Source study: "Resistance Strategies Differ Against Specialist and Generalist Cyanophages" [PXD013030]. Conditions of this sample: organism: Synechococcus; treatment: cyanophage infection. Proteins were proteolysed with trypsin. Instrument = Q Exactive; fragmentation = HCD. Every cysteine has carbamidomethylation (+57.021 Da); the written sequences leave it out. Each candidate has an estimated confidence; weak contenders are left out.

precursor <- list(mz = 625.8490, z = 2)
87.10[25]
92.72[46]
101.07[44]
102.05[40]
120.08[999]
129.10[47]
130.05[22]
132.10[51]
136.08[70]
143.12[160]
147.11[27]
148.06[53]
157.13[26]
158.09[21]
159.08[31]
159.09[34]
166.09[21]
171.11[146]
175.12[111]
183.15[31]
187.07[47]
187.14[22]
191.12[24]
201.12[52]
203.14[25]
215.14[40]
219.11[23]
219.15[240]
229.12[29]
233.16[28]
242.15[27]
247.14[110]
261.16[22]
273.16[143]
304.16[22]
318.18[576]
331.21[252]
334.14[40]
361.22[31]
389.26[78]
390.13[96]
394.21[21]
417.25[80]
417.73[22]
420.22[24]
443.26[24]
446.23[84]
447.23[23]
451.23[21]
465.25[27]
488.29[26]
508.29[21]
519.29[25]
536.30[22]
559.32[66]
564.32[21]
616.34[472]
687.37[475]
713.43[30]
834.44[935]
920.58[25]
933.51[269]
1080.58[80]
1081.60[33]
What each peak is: 120.08 = immonium F, 834.44 = y8, 318.18 = b3, 687.37 = y7, 616.34 = y6, 933.51 = y9, 331.21 = y3, 219.15 = FV-CO internal, 143.12 = a2, 171.11 = b2, 175.12 = y1, 247.14 = FV internal, 446.23 = y4, 417.25 = b4, 1080.58 = y10, 559.32 = y5, 201.12 = ID-CO internal, 229.12 = ID internal, 233.16 = LF-CO internal, 465.25 = FVFA internal, 242.15 = AGI internal, 191.12 = FA-CO internal, 219.11 = FA internal, 261.16 = LF internal, 417.73 = y8^2, 564.32 = b5, 158.09 = y1-NH3, 394.21 = FVF internal
Peptide call: GLFVFAGIDGVR, probability 99%
Modified residues: none
Chemical formula: C59H91N15O15
Calculated mass: 1249.6819 Da
Error: +1.2 ppm
Intensity explained: 80%
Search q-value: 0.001
Measured neutral mass: 1249.683 Da
Order not shown by the fragments: G1-L2, G10-V11